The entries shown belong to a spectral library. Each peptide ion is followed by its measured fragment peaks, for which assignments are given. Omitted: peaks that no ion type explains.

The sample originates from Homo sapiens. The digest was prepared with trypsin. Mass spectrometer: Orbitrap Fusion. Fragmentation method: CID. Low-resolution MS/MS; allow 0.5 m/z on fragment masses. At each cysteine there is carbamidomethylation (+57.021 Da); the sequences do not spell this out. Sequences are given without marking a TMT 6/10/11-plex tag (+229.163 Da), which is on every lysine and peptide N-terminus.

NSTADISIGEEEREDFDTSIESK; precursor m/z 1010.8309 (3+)
-----
mz[1475.77]=231 b12,
mz[1346.65]=345 b11,
mz[1284.77]=278 b21 2+,
mz[1250.18]=202 y20 2+,
mz[1155.50]=461 y8,
mz[1069.77]=699 b17 2+,
mz[1056.96]=314 y16 2+,
mz[938.61]=1000 b15 2+,
mz[894.63]=320 y6 iso1,
mz[893.49]=875 y6,
mz[831.47]=152 b6,
mz[792.56]=243 y5,
mz[778.59]=164 y11 2+,
mz[718.45]=952 b5
-----
Estimated confidence: very strong, 99%

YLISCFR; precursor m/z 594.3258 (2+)
-----
mz[1014.67]=314 b6 iso1,
mz[1013.61]=524 b6,
mz[867.42]=174 b5 iso1,
mz[866.47]=525 b5,
mz[849.49]=85 b5-H2O iso1,
mz[848.45]=192 b5-H2O,
mz[838.46]=108 a5,
mz[796.43]=390 y6 iso1,
mz[795.47]=1000 y6,
mz[707.39]=191 b4 iso1,
mz[706.39]=339 b4,
mz[683.32]=142 y5 iso1,
mz[682.37]=590 y5,
mz[620.26]=170 b3 iso1,
mz[619.40]=814 b3,
mz[569.25]=515 y4,
mz[507.23]=225 b2 iso1,
mz[506.32]=764 b2,
mz[478.27]=132 a2,
mz[465.17]=112 y3-NH3,
mz[394.18]=153 b1 iso1,
mz[393.22]=765 b1,
mz[365.25]=197 a1,
mz[322.07]=130 y2,
mz[305.18]=232 y2-NH3,
mz[175.10]=148 y1
-----
Estimated confidence: very strong, 99%

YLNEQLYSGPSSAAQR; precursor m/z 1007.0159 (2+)
-----
mz[1838.93]=230 b15,
mz[1710.93]=117 b14,
mz[1621.89]=197 y15 iso1,
mz[1620.84]=615 y15,
mz[1568.86]=83 b12,
mz[1508.76]=188 y14 iso1,
mz[1507.77]=624 y14,
mz[1490.82]=60 y14-NH3,
mz[1463.63]=69 b11-H2O,
mz[1393.75]=407 y13,
mz[1375.76]=173 y13-H2O,
mz[1297.72]=225 b9,
mz[1279.57]=97 b9-H2O,
mz[1265.58]=106 y12 iso1,
mz[1264.65]=822 y12,
mz[1247.58]=136 y12-NH3,
mz[1241.77]=130 b8 iso1,
mz[1240.70]=464 b8,
mz[1222.68]=82 b8-H2O,
mz[1154.57]=106 b7 iso1,
mz[1153.64]=964 b7,
mz[1137.68]=101 y11 iso1,
mz[1136.57]=646 y11,
mz[1125.68]=137 a7,
mz[1118.55]=68 y11-H2O,
mz[1024.47]=75 y10 iso1,
mz[1023.56]=865 y10,
mz[998.30]=1000 p-H2O 2+,
mz[991.65]=403 b6 iso1,
mz[990.60]=859 b6,
mz[962.62]=225 a6,
mz[878.35]=139 b5 iso1,
mz[877.46]=888 b5,
mz[861.57]=119 y9 iso1,
mz[860.43]=960 y9,
mz[849.46]=116 a5,
mz[842.46]=72 y9-H2O,
mz[773.44]=650 y8,
mz[756.42]=87 y8-NH3,
mz[750.31]=120 b4 iso1,
mz[749.39]=846 b4,
mz[721.47]=137 a4,
mz[717.31]=72 y7 iso1,
mz[716.33]=321 y7,
mz[621.36]=151 b3 iso1,
mz[620.38]=523 b3,
mz[592.37]=65 a3,
mz[506.34]=329 b2,
mz[478.32]=101 a2,
mz[445.35]=88 y4,
mz[393.25]=425 b1,
mz[365.17]=168 a1
-----
Estimated confidence: very strong, 99%

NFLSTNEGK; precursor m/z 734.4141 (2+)
-----
mz[1125.65]=90 y8 iso1,
mz[1124.66]=258 y8,
mz[1092.55]=49 b8,
mz[1036.58]=81 b7 iso1,
mz[1035.57]=633 b7,
mz[1007.56]=98 a7,
mz[978.55]=196 y7 iso1,
mz[977.53]=478 y7,
mz[907.43]=57 b6 iso1,
mz[906.50]=171 b6,
mz[865.43]=241 y6 iso1,
mz[864.49]=1000 y6,
mz[846.53]=77 y6-H2O,
mz[793.60]=39 b5 iso1,
mz[792.43]=126 b5,
mz[778.55]=51 y5 iso1,
mz[777.50]=327 y5,
mz[774.48]=75 b5-H2O,
mz[725.23]=559 p-H2O 2+,
mz[692.51]=62 b4 iso1,
mz[691.41]=324 b4,
mz[677.54]=63 y4 iso1,
mz[676.45]=282 y4,
mz[659.36]=45 y4-NH3,
mz[605.37]=130 b3 iso1,
mz[604.33]=670 b3,
mz[576.43]=136 a3,
mz[562.35]=179 y3,
mz[492.31]=104 b2 iso1,
mz[491.34]=610 b2,
mz[463.27]=276 a2,
mz[434.27]=78 y2 iso1,
mz[433.29]=755 y2,
mz[376.26]=134 y1,
mz[344.22]=378 b1,
mz[316.22]=71 a1
-----
Estimated confidence: very strong, 99%

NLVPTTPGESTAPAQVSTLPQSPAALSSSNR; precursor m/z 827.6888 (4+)
-----
mz[1398.81]=56 b12 iso1,
mz[1397.83]=60 b12,
mz[1227.36]=148 y25 2+,
mz[1215.60]=320 y12 iso1,
mz[1214.57]=526 y12,
mz[1085.88]=163 y22 2+,
mz[1042.46]=150 y21 2+,
mz[991.74]=418 y20 2+,
mz[990.54]=56 y10 iso1,
mz[989.47]=87 y10,
mz[956.21]=1000 y19 2+,
mz[947.19]=91 y19-H2O 2+,
mz[903.46]=82 y9 iso1,
mz[902.50]=156 y9,
mz[897.12]=99 b16 2+,
mz[856.46]=207 b6 iso1,
mz[855.55]=524 b6,
mz[837.46]=46 b6-H2O,
mz[758.68]=101 y15 2+,
mz[754.45]=60 b5,
mz[734.37]=56 y7,
mz[699.35]=106 b12 2+,
mz[664.45]=104 y13 2+,
mz[608.00]=656 y12 2+,
mz[557.32]=162 b3 iso1,
mz[556.34]=686 b3,
mz[550.20]=139 y5,
mz[463.15]=69 y4,
mz[376.20]=67 y3
-----
Estimated confidence: very strong, 99%